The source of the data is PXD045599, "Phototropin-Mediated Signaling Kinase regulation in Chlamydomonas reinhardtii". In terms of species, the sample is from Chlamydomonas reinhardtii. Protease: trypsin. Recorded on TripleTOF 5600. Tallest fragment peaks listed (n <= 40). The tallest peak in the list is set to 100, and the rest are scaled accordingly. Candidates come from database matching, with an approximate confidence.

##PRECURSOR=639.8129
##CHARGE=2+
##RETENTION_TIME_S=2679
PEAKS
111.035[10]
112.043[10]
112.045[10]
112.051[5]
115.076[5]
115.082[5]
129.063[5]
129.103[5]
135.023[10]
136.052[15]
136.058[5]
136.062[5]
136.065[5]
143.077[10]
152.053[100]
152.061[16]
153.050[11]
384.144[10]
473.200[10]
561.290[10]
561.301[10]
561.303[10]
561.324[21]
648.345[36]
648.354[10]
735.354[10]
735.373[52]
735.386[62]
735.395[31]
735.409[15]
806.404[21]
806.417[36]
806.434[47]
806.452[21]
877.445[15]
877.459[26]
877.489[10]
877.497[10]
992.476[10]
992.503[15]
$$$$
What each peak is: 473.200 b6; 561.324 y5; 648.345 y6; 735.373 y7; 806.417 y8; 877.459 y9; 992.476 y10
Sequence: AAGSDAASSPAFAR (very likely, 90%)
Modifications: none
Molecular formula: C53H83N17O20
Calculated mass: 1277.6000 Da
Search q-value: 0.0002
Protein's organism: Chlamydomonas reinhardtii
Neutral mass: 1277.611 Da